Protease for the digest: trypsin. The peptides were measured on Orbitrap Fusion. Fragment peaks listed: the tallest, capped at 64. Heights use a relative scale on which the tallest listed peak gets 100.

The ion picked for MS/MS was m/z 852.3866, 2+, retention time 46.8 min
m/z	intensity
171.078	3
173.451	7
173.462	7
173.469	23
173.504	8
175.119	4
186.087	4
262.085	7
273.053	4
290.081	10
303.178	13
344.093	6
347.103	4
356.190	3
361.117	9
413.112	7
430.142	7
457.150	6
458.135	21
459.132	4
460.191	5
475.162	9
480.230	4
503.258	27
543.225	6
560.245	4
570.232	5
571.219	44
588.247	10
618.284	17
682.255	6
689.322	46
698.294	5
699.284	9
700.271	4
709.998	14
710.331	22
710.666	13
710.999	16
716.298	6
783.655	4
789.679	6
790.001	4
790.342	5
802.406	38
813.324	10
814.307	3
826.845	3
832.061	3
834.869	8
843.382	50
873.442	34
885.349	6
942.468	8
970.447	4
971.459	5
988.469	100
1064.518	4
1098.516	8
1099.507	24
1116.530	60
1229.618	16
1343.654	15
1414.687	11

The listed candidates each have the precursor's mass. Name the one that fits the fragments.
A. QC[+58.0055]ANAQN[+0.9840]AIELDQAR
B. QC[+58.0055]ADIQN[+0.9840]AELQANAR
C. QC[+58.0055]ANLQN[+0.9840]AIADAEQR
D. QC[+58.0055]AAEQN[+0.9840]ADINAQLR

C = QC[+58.0055]ANLQN[+0.9840]AIADAEQR. b and y ions matched to peaks: 7 for A, 5 for B, 17 for C and 5 for D.

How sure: secure, 99%
Ions assigned: 988.469 (y9), 1116.530 (y10), 843.382 (precursor-H2O^2+), 689.322 (y6), 571.219 (b5-NH3), 802.406 (y7), 873.442 (y8), 503.258 (y4), 1099.507 (y10-NH3), 458.135 (b4-NH3), 618.284 (y5), 1229.618 (y11), 1343.654 (y12), 303.178 (y2), 1414.687 (y13), 588.247 (b5), 813.324 (b7-H2O), 290.081 (b2), 699.284 (b6-NH3), 475.162 (b4), 361.117 (b3), 1098.516 (y10-H2O), 262.085 (a2), 885.349 (b8-NH3), 344.093 (b3-NH3), 457.150 (b4-H2O), 716.298 (b6), 570.232 (b5-H2O), 698.294 (b6-H2O), 175.119 (y1), 347.103 (internal C[+58.0055]AN), 186.087 (internal AN), 273.053 (b2-NH3), 814.307 (b7-NH3)